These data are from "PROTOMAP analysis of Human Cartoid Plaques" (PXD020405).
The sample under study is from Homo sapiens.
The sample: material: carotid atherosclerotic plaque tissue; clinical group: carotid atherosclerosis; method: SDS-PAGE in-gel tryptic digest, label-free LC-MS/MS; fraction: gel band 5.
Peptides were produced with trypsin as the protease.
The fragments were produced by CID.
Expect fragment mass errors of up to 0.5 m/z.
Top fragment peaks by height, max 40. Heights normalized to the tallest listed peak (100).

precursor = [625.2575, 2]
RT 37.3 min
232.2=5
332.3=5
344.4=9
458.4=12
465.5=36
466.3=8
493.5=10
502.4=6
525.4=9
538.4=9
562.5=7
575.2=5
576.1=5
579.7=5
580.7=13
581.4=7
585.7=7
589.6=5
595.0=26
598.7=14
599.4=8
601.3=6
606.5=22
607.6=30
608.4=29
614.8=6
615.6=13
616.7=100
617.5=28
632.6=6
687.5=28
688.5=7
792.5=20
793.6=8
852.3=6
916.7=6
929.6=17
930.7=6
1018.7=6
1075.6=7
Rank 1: C(cam)C(cam)HC(pam)C(cam)LLGR - 75% or something unlisted - 25%
Annotated peaks: 616.7 p-H2O++; 465.5 y7++; 792.5 y6+; 929.6 y7+; 458.4 y4+; 538.4 b8++; 793.6 y6+ isotope; 1075.6 b8+; 1018.7 b7+; 930.7 y7+ isotope; 232.2 y2+